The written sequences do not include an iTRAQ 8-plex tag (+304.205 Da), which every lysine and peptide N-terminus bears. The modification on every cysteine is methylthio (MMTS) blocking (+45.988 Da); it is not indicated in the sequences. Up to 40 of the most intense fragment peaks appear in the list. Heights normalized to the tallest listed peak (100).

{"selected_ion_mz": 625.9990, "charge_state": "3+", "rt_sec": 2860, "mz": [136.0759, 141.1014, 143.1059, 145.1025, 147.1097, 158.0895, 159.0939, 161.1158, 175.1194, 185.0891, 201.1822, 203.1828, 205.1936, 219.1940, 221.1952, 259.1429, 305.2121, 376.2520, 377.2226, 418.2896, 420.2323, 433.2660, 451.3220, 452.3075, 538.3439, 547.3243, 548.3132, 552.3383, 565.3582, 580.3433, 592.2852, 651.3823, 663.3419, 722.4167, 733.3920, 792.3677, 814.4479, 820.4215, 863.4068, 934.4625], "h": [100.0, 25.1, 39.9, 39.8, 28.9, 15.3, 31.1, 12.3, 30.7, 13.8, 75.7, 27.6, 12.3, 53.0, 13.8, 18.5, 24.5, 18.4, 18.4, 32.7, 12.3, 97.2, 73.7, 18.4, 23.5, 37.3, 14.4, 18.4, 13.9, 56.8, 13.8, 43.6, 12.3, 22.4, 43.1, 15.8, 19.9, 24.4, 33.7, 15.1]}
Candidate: QFAYQNSWGLTTR
Conf.: 90%
Alternatives: nothing close
PTMs: only the fixed ones
Monoisotopic mass: 1874.9582 Da
Mass error: +9.0 ppm
Share of listed intensity explained: 46%
Bond coverage: 9 of 12
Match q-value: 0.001
From protein: Bifunctional glutamate/proline--tRNA ligase (EPRS1, P07814)
Protein positions: 1266-1278
Measured neutral mass: 1874.975 Da
Residues the ladder does not order: G9-T12
Labelled peaks: 175.1194 [y1], 547.3243 [y5], 733.3920 [y6], 820.4215 [y7], 934.4625 [y8], 433.2660 [b1], 580.3433 [b2], 651.3823 [b3], 814.4479 [b4], 158.0895 [y1-NH3], 259.1429 [y2-NH3], 552.3383 [a2], 136.0759 [imm Y], 159.0939 [imm W], 305.2121 [cleaved tag]

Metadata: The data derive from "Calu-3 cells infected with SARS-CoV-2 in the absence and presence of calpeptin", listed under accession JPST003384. Biological source: Homo sapiens. Cell lysate proteins digested and fractionated (apparently cation exchange, CEX fractions); 85 min LC gradient on a TripleTOF 5600. Conditions of this sample: strain: Calu-3; material: cells. Digest: trypsin. Run on TripleTOF 5600.